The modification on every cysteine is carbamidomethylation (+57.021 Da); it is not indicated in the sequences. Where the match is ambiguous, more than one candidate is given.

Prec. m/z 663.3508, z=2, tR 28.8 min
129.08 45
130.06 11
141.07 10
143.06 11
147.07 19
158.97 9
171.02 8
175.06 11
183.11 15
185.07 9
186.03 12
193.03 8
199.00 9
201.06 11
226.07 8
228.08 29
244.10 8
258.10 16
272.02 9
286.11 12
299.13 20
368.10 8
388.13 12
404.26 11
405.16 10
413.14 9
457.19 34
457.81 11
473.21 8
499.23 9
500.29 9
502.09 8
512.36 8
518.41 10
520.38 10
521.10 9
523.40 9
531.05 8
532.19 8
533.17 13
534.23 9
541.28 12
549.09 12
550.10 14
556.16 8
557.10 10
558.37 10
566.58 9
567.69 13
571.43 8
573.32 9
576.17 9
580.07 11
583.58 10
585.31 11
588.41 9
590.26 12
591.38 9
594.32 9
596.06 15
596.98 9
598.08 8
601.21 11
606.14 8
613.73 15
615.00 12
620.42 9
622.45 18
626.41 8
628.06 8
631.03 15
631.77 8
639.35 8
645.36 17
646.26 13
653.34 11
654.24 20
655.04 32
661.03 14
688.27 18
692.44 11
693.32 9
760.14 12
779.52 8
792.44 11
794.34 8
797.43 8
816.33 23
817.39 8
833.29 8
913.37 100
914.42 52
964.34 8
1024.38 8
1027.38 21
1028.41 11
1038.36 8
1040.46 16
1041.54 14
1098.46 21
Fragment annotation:
ion	m/z
y1	175.06
b2	228.08
b3	299.13
b4	413.14
y9++	457.19
y4	473.21
y5	601.21
precursor-H2O++	654.24
y6	688.27
y8	816.33
y8 isotope	817.39
y9	913.37
y9 isotope	914.42
y10	1027.38
y10 isotope	1028.41
b11	1038.36
y11	1098.46
Likeliest peptide: INANPGASQGQLR
How sure: firm
Precursor mass error: +1.7 ppm | Share of listed intensity explained: 30% | Backbone bonds with an ion: 9 of 12 | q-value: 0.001 | Source protein: dCMP deaminase (A0A913XIQ5) | Location: 406-418 | Observed mass: 1324.687 Da

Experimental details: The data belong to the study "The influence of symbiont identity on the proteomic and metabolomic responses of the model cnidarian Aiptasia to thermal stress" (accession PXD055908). Organism of origin: Exaiptasia diaphana. Sample conditions: material: host tissue fraction (symbionts removed). Enzyme used for proteolysis: trypsin. The mass spectrometer used was Orbitrap Fusion Lumos, with HCD as the fragmentation method. The fragment scans are low resolution (about ±0.5 m/z).